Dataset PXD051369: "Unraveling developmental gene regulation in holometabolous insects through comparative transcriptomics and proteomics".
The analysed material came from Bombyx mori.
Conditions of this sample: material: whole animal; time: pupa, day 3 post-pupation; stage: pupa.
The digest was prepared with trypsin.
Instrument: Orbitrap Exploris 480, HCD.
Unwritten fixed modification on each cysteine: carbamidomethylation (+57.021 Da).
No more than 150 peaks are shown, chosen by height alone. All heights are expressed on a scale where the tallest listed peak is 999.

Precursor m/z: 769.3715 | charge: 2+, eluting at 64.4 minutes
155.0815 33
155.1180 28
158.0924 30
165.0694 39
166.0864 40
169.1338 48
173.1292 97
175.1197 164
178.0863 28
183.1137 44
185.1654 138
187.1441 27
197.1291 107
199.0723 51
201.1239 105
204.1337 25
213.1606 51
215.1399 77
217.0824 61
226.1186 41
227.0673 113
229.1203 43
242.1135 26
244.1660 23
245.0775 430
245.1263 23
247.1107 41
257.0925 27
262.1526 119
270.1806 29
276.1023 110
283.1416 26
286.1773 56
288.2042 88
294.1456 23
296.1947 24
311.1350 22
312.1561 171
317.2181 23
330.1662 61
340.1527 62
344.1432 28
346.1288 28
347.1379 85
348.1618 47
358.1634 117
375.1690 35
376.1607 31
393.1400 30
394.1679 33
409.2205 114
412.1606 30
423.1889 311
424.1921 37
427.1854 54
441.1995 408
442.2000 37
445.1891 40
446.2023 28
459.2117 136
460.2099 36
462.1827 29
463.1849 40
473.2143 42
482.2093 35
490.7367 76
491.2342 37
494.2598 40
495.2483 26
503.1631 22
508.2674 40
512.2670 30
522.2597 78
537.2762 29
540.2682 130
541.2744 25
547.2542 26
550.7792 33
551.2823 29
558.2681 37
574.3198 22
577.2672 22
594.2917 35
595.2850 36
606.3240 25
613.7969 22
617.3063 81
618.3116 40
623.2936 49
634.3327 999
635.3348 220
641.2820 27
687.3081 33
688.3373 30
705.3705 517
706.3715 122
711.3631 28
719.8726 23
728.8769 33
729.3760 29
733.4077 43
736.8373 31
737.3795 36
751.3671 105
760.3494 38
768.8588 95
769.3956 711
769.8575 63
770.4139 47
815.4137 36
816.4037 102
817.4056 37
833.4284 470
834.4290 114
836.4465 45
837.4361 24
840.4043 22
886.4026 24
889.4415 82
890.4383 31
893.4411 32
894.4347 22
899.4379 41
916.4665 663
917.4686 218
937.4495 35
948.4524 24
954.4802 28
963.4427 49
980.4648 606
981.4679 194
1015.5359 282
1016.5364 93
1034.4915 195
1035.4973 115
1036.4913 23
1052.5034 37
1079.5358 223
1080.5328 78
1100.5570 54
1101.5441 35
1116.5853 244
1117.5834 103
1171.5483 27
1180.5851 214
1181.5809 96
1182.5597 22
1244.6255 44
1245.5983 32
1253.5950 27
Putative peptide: EDITVM[Oxidation]QAPQFSR
Conf.: confident
Mass error: +2.7 ppm
Intensity explained: 65%
Cleavages seen: 11 of 12
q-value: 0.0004
From protein: KETTIN (Bmkettin, Q8T103)
Precursor neutral mass: 1536.728 Da
Residues whose order the peaks leave open: E1-D2
Matched peaks:
y5 634.3327
y8-CH4SO 916.4665
y8 980.4648
y6 705.3705
y7 833.4284
b2 245.0775
b4-H2O 441.1995
y9-CH4SO 1015.5359
y10-CH4SO 1116.5853
y9 1079.5358
y5 13C 635.3348
y8-CH4SO 13C 917.4686
y10 1180.5851
y8 13C 981.4679
y1 175.1197
b4 459.2117
y9²⁺ 540.2682
y6 13C 706.3715
y2 262.1526
b3 358.1634
y7 13C 834.4290
y3 409.2205
b2-H2O 227.0673
int. M[Oxidation]Q 276.1023
int. IT-H2O 197.1291
int. TV 201.1239
y10-CH4SO 13C 1117.5834
y7-NH3 816.4037
int. TV-CO 173.1292
y10 13C 1181.5809
y9-CH4SO 13C 1016.5364
int. M[Oxidation]QA 347.1379
y5-NH3 617.3063
y9 13C 1080.5328
int. IT 215.1399
y8²⁺ 490.7367
b3-H2O 340.1527
a3 330.1662
a2 217.0824
y8-NH3 963.4427
int. TVM[Oxidation] 348.1618
int. TV-H2O 183.1137
int. DI 229.1203
int. PQ 226.1186
int. VM[Oxidation] 247.1107
y5-NH3 13C 618.3116
y9-CH4SO²⁺ 508.2674
b4-H2O 13C 442.2000
y8²⁺ 13C 491.2342
y7-NH3 13C 817.4056
y7-H2O 815.4137
int. VM[Oxidation]Q 375.1690
b6-H2O 687.3081
y1-NH3 158.0924
y6-NH3 688.3373
y4 537.2762
int. IT-CO 187.1441
b8-H2O 886.4026
y2-NH3 245.1263